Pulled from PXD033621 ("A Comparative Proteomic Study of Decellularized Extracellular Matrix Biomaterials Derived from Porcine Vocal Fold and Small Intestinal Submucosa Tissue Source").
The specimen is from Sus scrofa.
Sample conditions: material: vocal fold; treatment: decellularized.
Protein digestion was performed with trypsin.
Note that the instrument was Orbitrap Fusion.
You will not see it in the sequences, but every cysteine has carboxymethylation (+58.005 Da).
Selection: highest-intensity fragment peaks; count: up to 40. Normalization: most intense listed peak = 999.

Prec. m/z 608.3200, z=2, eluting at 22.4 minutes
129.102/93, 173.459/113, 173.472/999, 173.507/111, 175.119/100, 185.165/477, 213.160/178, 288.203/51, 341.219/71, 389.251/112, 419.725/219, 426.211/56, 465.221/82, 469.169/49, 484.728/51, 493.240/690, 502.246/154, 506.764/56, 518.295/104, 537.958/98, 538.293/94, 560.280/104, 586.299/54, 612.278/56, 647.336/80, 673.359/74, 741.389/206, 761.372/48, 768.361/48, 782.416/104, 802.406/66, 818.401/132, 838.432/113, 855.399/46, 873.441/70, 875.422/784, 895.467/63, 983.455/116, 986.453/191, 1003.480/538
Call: LVQGGNEETLR
Estimated confidence: almost certain
Monoisotopic mass: 1214.6255 Da | Explained intensity: 54% | Bond coverage: 9 of 10 | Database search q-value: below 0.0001 | Residues whose order the peaks leave open: L1-V2
Peak annotations:
875.42	y8
493.24	y9-H2O++
1003.48	y9
185.17	a2
986.45	y9-NH3
213.16	b2
502.25	y9++
818.40	y7
389.25	y3
518.30	y4
175.12	y1
647.34	y5
341.22	b3
288.20	y2
761.37	y6
Likely also present: AAAEAELGEAQR (2+, m/z 608.30): y5 560.28, y6 673.36, y7 802.41, y8 873.44